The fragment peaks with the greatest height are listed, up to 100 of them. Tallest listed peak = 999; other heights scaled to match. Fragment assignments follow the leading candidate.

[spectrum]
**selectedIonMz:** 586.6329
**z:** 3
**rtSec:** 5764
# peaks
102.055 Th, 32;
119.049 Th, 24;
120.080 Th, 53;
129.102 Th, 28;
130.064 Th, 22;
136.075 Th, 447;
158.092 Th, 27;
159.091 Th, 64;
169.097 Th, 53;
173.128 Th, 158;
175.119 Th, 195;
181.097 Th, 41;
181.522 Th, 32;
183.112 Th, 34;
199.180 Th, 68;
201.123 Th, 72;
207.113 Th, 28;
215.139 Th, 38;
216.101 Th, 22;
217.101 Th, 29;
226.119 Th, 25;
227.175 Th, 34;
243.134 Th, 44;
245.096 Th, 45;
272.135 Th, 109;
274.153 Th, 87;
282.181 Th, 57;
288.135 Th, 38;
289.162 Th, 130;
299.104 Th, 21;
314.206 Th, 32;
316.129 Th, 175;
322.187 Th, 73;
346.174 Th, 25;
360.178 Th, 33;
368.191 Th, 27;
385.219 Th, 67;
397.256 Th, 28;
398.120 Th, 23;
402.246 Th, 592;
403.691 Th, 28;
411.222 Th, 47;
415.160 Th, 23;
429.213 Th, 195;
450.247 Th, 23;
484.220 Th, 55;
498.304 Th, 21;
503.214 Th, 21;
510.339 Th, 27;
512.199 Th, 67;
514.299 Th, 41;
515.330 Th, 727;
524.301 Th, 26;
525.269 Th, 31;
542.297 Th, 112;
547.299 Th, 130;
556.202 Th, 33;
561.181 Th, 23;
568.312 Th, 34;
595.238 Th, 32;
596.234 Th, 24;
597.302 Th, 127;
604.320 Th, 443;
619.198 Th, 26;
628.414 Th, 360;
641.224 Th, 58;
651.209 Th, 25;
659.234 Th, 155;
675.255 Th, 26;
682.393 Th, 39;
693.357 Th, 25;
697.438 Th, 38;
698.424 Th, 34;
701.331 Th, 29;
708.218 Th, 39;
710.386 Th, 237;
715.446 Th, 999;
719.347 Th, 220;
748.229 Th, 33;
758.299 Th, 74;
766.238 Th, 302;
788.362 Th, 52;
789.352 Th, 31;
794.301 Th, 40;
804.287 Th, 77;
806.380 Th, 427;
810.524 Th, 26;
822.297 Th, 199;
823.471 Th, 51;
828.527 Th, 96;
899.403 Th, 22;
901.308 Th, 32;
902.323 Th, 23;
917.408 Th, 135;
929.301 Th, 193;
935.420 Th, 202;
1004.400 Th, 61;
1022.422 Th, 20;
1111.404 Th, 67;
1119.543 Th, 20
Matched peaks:
ion	m/z
y1 +R	175.12
y2 +F	322.19
y3 +Q	450.25
y4 +P	547.30
y4²⁺	274.15
y5 +G	604.32
y6 +N[Deamidated]	719.35
y6²⁺	360.18
y7 +S	806.38
y7²⁺	403.69
y8 +E	935.42
y10 +AI	1119.54
b2 +WE	316.13
b3 +I	429.21
b4 +L	542.30
b6 +PA	710.39
b7 +I	823.47
y1-NH3	158.09
y7-H2O	788.36
y7-NH3	789.35
y8-H2O	917.41
a2	288.14
a4	514.30
a6	682.39
int(LPA)	282.18
int(PAIE)	411.22
immonium E	102.06
immonium F	120.08
immonium W	159.09
Match: WEILPAIESN[Deamidated]GPQFR (near certain)
Mods: deamidation on N10
Calculated monoisotopic mass: 1756.8784 Da
Precursor error: -0.9 ppm
Explained intensity: 33%
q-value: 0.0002
Protein: Allyl alcohol dehydrogenase-like protein (KIW84_025105, A0A9D4YIK9)
Residues: 85-99
Observed mass: 1756.877 Da
Stretches of unproven order: W1-E2

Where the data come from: Sample source (organism): Lathyrus oleraceus. Recorded for this sample: material: chloroplast membrane fraction; extract: sucrose gradient membrane fraction, in-gel tryptic digest. Digestion enzyme: trypsin. Tandem mass spectra were obtained on Orbitrap Eclipse.